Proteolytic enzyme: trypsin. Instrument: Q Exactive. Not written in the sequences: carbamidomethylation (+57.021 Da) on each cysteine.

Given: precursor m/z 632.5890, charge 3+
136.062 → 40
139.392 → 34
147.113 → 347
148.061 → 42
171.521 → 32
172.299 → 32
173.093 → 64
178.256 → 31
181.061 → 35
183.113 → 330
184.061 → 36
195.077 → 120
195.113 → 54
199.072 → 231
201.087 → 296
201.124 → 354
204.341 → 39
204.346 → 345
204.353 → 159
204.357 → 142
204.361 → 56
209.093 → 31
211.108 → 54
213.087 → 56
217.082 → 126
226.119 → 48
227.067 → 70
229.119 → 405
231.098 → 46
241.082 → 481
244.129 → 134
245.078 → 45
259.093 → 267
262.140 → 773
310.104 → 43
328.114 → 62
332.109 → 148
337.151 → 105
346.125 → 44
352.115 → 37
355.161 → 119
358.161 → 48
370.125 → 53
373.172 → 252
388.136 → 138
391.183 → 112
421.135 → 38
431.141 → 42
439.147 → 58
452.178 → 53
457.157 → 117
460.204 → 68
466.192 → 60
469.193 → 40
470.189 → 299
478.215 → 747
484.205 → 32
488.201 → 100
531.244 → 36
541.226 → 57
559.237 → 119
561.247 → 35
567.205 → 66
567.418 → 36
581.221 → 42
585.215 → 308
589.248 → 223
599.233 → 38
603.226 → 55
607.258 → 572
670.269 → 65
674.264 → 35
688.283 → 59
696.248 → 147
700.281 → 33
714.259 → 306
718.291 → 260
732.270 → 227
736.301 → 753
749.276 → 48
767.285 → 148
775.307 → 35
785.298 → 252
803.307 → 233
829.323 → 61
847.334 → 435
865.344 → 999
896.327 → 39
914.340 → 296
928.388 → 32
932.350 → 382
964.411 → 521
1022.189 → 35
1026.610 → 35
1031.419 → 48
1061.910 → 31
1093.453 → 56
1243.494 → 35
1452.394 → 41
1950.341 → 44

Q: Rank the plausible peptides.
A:
#1 EDKDDEAEVEEESEDK (high, 99%)

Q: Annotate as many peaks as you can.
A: 147.113 = y1, 262.140 = y2, 391.183 = y3, 478.215 = y4, 607.258 = y5, 736.301 = y6, 865.344 = y7, 964.411 = y8, 1093.453 = y9, 245.078 = b2, 373.172 = b3, 488.201 = b4, 603.226 = b5, 732.270 = b6, 803.307 = b7, 932.350 = b8, 1031.419 = b9, 244.129 = y2-H2O, 460.204 = y4-H2O, 231.098 = y4-NH3++, 589.248 = y5-H2O, 718.291 = y6-H2O, 847.334 = y7-H2O, 227.067 = b2-H2O, 355.161 = b3-H2O, 470.189 = b4-H2O, 585.215 = b5-H2O, 714.259 = b6-H2O, 785.298 = b7-H2O, 914.340 = b8-H2O, 217.082 = a2, 775.307 = a7, 173.093 = int. EA-CO, 201.087 = int. EA, 201.124 = int. EV-CO, 211.108 = int. EV-H2O, 229.119 = int. EV, 241.082 = int. EE-H2O, 259.093 = int. EE, 328.114 = int. EES-H2O, 332.109 = int. SED, 346.125 = int. EES, 358.161 = int. EVE, 370.125 = int. EEE-H2O, 388.136 = int. EEE, 431.141 = int. DDEA